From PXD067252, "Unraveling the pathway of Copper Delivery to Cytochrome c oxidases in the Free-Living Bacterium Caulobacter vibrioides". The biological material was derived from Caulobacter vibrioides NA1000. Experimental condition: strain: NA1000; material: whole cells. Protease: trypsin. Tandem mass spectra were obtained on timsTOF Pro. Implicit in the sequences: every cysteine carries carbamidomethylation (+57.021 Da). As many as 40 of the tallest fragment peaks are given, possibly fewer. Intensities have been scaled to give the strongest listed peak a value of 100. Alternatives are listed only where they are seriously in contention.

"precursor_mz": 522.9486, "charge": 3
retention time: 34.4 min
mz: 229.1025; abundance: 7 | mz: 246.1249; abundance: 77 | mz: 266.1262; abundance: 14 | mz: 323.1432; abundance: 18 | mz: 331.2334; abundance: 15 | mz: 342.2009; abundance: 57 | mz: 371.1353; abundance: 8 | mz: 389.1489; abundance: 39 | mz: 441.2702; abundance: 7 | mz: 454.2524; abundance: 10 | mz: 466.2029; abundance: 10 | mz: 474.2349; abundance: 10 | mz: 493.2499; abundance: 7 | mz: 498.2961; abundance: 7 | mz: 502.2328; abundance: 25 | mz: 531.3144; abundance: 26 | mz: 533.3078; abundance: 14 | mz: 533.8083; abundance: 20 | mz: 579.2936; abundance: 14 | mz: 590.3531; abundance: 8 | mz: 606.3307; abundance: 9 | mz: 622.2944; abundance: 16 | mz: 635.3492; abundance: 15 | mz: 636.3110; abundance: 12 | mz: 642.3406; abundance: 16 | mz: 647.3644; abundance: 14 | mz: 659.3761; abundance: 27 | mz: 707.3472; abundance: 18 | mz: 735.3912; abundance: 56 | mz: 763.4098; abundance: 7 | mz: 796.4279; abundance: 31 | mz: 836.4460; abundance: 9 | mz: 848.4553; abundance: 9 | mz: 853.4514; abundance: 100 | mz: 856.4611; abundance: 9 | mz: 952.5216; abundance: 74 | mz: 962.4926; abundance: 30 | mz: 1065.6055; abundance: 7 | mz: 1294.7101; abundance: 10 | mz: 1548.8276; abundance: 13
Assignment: CIDLLVGHQAEIAK
How sure: very high
PTMs: only the fixed ones
Elemental formula: C68H115N19O21S
Calculated mass: 1565.8236 Da
Precursor mass error: +0.3 ppm
Intensity explained: 65%
Cleavages seen: 9 of 13
Protein match: Probable coniferyl aldehyde dehydrogenase (calB, Q9A777)
Protein positions: 45-58
Organism: Caulobacter vibrioides
Precursor neutral mass: 1565.824 Da
Order not fixed by the main ion series: C1-I2, A10-E11, I12-K14
Peak identities: a2 at 246.1249, int. HQ at 266.1262, y3 at 331.2334, int. IDL at 342.2009, b3-H2O at 371.1353, b3 at 389.1489, int. DLLV at 441.2702, int. HQAE at 466.2029, a4 at 474.2349, b4 at 502.2328, y5 at 531.3144, y10²⁺ at 533.3078, y6-NH3 at 642.3406, y12²⁺ at 647.3644, y6 at 659.3761, y7 at 796.4279, y8 at 853.4514, y9 at 952.5216, y10 at 1065.6055